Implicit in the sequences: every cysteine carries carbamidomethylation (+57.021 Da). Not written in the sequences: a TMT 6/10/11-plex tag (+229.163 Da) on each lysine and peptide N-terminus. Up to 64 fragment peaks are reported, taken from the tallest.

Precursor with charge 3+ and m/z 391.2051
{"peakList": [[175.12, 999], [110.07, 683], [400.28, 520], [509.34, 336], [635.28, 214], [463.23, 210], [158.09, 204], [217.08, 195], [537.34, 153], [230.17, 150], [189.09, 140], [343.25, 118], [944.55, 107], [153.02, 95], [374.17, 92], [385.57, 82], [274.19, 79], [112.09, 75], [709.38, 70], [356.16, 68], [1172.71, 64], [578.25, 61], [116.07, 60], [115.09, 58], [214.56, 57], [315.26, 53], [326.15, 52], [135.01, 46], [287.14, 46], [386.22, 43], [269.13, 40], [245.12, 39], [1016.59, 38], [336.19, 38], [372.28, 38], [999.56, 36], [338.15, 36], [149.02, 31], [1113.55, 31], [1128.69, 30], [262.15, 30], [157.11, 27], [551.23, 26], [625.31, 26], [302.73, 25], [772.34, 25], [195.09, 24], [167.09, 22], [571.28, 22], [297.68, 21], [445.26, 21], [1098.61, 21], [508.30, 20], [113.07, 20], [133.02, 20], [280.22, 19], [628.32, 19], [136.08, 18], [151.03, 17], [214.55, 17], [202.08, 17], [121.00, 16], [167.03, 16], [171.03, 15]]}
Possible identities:
- LGHGDSNSR [confident]
PTMs: only the fixed ones | Chemical formula: C44[13C]4H79N16[15N]O17 | Monoisotopic mass: 1170.5944 Da | Backbone bonds with an ion: 7 of 8 | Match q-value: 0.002 | Observed mass: 1170.593 Da
Labelled peaks:
175.12 y1
110.07 immonium H
400.28 b2
509.34 a3
635.28 y6
463.23 y4
158.09 y1-NH3
537.34 b3
230.17 cleaved tag
343.25 b1
112.09 immonium R-NH3
709.38 b5
578.25 y5
315.26 a1
245.12 y2-NH3
372.28 a2
262.15 y2
157.11 y1-H2O
772.34 y7
195.09 internal GH
167.09 internal GH-CO
297.68 b4^2
202.08 internal SN

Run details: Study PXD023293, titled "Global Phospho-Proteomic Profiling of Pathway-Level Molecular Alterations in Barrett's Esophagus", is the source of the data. Organism of origin: Homo sapiens. The sample: material: esophageal biopsy; multiplexed: Barrett's esophagus, paired adjacent normal and non-Barrett's control biopsies. Enzymatic digestion was performed using trypsin. MS used: Q Exactive HF-X. Charge deconvolution was applied to those fragments whose charge was readable.